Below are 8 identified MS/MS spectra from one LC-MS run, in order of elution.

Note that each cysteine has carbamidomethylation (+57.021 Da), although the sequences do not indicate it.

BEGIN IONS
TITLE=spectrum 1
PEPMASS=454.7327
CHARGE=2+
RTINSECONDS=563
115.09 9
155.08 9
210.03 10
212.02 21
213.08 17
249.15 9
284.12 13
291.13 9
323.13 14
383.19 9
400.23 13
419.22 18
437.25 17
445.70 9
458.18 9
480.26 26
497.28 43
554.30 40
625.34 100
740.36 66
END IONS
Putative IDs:
1. APDAGPPQR: 99%
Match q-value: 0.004
Precursor neutral mass: 907.451 Da
Identified fragments:
213.08	internal PD
249.15	y4^2+
284.12	b3
400.23	y3
419.22	y8^2+
480.26	y4-NH3
497.28	y4
554.30	y5
625.34	y6
740.36	y7

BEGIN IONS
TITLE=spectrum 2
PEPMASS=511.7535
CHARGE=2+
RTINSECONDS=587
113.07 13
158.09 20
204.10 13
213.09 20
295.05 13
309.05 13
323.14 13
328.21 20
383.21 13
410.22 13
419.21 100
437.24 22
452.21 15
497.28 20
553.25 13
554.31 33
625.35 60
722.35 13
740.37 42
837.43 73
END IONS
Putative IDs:
1. NAPDAGPPQR: 99%
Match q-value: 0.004
Precursor neutral mass: 1021.492 Da
Identified fragments:
158.09	a2
213.09	internal PD
410.22	y8-H2O^2+
419.21	y8^2+
497.28	y4
554.31	y5
625.35	y6
722.35	y7-H2O
740.37	y7
837.43	y8

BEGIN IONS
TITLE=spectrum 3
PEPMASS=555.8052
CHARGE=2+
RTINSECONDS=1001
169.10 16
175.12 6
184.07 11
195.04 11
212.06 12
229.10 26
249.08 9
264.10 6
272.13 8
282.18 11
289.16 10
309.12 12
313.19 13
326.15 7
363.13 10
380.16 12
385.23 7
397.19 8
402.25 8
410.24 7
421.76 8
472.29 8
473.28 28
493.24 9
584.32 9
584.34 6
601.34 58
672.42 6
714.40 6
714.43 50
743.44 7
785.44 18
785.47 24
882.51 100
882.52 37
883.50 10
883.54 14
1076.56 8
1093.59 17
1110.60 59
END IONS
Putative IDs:
1. NNPAIQALNR: 99%
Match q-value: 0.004
Precursor neutral mass: 1109.596 Da
Identified fragments:
169.10	internal PA
175.12	y1
212.06	b2-NH3
229.10	b2
272.13	y2-NH3
282.18	internal PAI
289.16	y2
309.12	b3-NH3
313.19	internal AIQ
326.15	b3
380.16	b4-NH3
385.23	y3-NH3
397.19	b4
402.25	y3
410.24	internal PAIQ
473.28	y4
493.24	b5-NH3
584.32	y5-NH3
601.34	y5
714.43	y6
785.47	y7
882.51	y8
1110.60	parent

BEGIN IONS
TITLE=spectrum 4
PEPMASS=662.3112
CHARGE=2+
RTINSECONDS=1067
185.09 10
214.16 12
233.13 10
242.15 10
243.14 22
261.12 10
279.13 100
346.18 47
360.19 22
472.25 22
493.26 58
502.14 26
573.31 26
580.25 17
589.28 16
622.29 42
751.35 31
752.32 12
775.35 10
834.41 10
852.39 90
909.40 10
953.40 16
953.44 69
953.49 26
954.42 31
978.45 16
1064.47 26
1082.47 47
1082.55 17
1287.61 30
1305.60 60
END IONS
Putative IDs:
1. GALETTEEFGNR: 99%
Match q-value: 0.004
Precursor neutral mass: 1322.608 Da
Identified fragments:
214.16	a3
242.15	b3
346.18	y3
472.25	b5
493.26	y4
589.28	y10-H2O^2+
622.29	y5
751.35	y6
852.39	y7
953.44	y8
978.45	b9
1064.47	y9-H2O
1082.47	y9

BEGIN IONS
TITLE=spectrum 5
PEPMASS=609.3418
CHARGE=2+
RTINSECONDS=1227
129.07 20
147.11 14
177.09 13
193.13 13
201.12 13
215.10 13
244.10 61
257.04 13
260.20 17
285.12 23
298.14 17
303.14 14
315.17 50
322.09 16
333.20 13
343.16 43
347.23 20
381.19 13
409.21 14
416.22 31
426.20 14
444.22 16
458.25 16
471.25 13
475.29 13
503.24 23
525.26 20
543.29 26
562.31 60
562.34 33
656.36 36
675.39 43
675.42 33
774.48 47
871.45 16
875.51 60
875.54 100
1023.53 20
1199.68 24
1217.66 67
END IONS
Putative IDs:
1. GADVTVLSQSLK: 99%
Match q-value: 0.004
Precursor neutral mass: 1216.669 Da
Identified fragments:
129.07	b2
147.11	y1
201.12	internal VT
215.10	internal DV
244.10	b3
260.20	y2
343.16	b4
347.23	y3
416.22	internal LSQS
426.20	b5-H2O
458.25	y4-NH3
475.29	y4
525.26	b6-H2O
543.29	b6
562.31	y5
656.36	b7
675.39	y6
774.48	y7
871.45	b9
875.51	y8

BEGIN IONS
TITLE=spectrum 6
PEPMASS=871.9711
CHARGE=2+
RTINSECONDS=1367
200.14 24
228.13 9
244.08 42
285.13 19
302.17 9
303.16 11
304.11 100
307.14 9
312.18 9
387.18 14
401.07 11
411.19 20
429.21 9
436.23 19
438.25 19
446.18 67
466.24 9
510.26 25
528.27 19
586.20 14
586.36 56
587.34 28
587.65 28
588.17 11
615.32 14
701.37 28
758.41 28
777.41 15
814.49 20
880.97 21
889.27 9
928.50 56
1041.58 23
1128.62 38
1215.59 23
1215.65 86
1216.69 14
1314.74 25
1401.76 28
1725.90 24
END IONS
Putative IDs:
1. NLNSVSSLNLDGPTLAK: 99%
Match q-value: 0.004
Precursor neutral mass: 1741.928 Da
Identified fragments:
200.14	a2
228.13	b2
429.21	b4
510.26	b5-H2O
528.27	b5
586.36	y6
615.32	b6
701.37	y7
758.41	y15^2+
928.50	y9
1041.58	y10
1128.62	y11
1215.65	y12
1314.74	y13
1401.76	y14

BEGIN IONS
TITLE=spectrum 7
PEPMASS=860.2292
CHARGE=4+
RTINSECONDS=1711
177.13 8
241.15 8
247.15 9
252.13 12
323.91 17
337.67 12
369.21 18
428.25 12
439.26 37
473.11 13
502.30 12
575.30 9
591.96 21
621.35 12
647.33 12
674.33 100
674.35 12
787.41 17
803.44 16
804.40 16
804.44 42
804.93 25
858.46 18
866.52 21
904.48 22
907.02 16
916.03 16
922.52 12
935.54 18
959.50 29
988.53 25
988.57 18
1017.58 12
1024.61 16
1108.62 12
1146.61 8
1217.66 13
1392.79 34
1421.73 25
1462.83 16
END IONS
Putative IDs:
1. DPLLPPPPIPAPVSAPATVPPVQNLTALPGGSSNR: 90%
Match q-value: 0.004
Precursor neutral mass: 3436.888 Da
Identified fragments:
337.67	y7^2+
369.21	internal PATV
439.26	b4
502.30	internal PPPPI
674.33	y7
787.41	y8
804.44	y16^2+
858.46	y9
904.48	y18^2+
959.50	y10
988.53	y20^2+
1108.62	b11
1462.83	b15

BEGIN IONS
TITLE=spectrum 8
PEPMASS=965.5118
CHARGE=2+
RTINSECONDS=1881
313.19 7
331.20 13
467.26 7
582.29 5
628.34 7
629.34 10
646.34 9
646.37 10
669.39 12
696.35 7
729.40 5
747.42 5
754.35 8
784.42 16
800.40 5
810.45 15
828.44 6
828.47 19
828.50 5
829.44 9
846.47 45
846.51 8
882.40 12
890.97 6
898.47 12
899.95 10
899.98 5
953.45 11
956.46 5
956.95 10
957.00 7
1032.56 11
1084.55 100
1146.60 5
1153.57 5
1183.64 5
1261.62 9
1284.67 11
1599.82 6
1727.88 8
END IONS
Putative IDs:
1. IFNGTITVWNDPQIQAL: 90%
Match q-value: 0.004
Precursor neutral mass: 1929.009 Da
Identified fragments:
331.20	y3
467.26	internal PQIQ
628.34	b6-H2O
646.37	b6
669.39	y6
729.40	b7-H2O
784.42	y7
828.47	b8-H2O
829.44	b8-NH3
846.47	b8
898.47	y8
957.00	parent-NH3^2+
1032.56	b9
1084.55	y9
1146.60	b10
1261.62	b11
1284.67	y11
1599.82	b14
1727.88	b15

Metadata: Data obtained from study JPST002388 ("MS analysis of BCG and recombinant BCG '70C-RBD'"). The study checks expression of a recombinant fusion protein (MPB70 C-terminal region with the SARS-CoV-2 spike receptor-binding domain) in Mycobacterium bovis BCG. Culture filtrate and cell lysate of parental BCG and recombinant BCG 70C-RBD were separated by SDS-PAGE, and bands near 40 and 60 kDa were analysed by LC-MS/MS. Sample conditions: organism: Mycobacterium bovis BCG; medium: Sauton medium; extract: SDS-PAGE gel band, in-gel trypsin digest. Proteolysis was carried out with trypsin. Analysis was carried out on TripleTOF 5600.